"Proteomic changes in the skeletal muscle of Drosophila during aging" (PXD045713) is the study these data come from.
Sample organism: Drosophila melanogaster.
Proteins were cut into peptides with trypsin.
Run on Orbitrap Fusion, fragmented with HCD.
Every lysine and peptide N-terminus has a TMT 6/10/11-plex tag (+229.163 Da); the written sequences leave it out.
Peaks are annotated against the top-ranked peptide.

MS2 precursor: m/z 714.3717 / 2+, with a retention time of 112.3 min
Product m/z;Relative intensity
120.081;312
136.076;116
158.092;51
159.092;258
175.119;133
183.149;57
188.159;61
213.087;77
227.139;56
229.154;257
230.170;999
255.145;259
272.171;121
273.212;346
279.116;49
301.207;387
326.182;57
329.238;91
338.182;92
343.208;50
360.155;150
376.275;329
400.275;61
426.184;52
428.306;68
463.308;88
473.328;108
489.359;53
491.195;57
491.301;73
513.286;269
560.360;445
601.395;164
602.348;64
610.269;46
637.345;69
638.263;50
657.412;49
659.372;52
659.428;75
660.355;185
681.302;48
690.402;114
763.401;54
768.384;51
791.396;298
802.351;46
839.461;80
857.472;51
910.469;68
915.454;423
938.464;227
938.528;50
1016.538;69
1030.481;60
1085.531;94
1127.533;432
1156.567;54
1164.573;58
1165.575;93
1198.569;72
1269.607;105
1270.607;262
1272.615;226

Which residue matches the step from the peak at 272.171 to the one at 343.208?
The residue matching the gap of 71.037 is alanine (A), residue mass 71.037.

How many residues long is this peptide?
A total of 10 residues.

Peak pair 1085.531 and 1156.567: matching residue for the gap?
The two peaks differ by 71.036; this matches alanine (A), residue mass 71.037.

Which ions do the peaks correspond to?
{"y1": 175.119, "y2": 272.171, "y3": 343.208, "y5": 637.345, "y6": 768.384, "y7": 915.454, "y8": 1030.481, "y9": 1127.533, "b1": 301.207, "b3": 513.286, "b4": 660.355, "b5": 791.396, "b6": 938.464, "b7": 1085.531, "b8": 1156.567, "y1-17": 158.092, "y2-17": 255.145, "y3-17": 326.182, "a1": 273.212, "a5": 763.401, "a6": 910.469, "int. PD": 213.087, "int. FM": 279.116, "int. PDF": 360.155, "int. FMF": 426.184, "int. PDFM": 491.195, "int. PDFMF": 638.263, "imm F": 120.081, "whole tag": 230.170}

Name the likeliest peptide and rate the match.
APDFMFFAPR
Match confidence: firm

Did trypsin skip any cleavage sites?
It has none.

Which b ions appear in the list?
b1, b3, b4, b5, b6, b7 and b8.

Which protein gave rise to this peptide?
Moesin/ezrin/radixin homolog 1 (Moe, P46150), residues 265 to 274; number of other genes with the same peptide: 1.